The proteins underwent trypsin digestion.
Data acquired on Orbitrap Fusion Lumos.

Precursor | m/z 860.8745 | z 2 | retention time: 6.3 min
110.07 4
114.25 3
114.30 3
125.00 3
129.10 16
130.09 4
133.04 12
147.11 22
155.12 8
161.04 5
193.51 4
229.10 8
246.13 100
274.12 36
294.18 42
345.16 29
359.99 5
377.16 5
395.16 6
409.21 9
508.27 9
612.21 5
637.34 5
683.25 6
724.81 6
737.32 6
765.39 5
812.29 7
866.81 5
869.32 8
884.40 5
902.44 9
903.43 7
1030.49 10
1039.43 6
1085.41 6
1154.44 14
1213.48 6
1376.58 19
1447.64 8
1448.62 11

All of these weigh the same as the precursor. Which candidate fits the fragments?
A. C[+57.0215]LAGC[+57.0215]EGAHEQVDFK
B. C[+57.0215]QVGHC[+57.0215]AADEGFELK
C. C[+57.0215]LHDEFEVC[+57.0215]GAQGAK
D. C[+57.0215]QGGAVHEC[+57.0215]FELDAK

Option A. Tally of matched b and y ions: 13 for A, 1 for B, 3 for C and 1 for D.

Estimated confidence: almost certain, 99%
Peaks accounted for:
mz,ion
110.07,imm H
129.10,y1-H2O
130.09,y1-NH3
133.04,a1
147.11,y1
246.13,a2
274.12,b2
294.18,y2
345.16,b3
377.16,internal HEQ-H2O
395.16,internal HEQ
409.21,y3
508.27,y4
765.39,y6
902.44,y7
1030.49,y9
1085.41,b10
1213.48,b11
1376.58,y12
1447.64,y13